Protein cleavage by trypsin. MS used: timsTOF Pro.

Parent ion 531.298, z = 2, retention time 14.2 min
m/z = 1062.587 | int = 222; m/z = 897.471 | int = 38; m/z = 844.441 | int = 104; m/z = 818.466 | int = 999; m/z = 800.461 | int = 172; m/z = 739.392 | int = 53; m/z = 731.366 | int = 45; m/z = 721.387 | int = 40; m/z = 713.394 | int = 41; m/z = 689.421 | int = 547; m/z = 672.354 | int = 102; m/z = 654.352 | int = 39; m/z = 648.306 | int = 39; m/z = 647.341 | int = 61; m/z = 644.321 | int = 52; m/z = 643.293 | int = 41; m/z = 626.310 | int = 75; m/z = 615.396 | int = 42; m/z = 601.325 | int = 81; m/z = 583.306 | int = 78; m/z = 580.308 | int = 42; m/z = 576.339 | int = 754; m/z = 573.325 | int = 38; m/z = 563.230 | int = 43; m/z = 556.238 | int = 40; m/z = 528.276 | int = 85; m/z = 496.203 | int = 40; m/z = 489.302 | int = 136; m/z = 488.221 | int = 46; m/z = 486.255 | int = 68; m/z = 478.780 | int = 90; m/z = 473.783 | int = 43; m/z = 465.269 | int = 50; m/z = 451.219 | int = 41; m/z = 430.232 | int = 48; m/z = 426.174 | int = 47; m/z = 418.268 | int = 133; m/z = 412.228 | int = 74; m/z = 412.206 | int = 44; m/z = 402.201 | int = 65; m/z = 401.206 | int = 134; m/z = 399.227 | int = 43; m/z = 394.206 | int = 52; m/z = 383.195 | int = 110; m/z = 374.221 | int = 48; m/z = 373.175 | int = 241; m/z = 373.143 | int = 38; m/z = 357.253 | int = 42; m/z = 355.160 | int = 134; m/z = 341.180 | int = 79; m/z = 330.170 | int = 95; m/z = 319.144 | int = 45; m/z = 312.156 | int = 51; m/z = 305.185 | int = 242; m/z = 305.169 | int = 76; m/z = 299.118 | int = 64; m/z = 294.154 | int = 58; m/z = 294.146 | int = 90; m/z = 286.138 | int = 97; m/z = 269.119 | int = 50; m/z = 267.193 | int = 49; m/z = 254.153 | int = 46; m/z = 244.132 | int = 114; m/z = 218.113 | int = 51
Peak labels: {"305.185": "y3", "418.268": "y4", "489.302": "y5", "576.339": "y6", "689.421": "y7", "818.466": "y8", "473.783": "y9 2+", "244.132": "b2", "373.175": "b3", "486.255": "b4", "644.321": "b6", "844.441": "b8", "800.461": "y8-H2O", "465.269": "y9-NH3 2+", "355.160": "b3-H2O", "626.310": "b6-H2O", "739.392": "b7-H2O", "897.471": "b9-H2O", "312.156": "EIS-H2O internal", "330.170": "EIS internal", "401.206": "EISA internal"}
Possible identities:
1) DKEISALSAK (very high, 99%)
Modified residues: none; Calculated monoisotopic mass: 1060.5764 Da; Explained intensity: 62%; Backbone bonds with an ion: 8 of 9; Observed mass: 1060.581 Da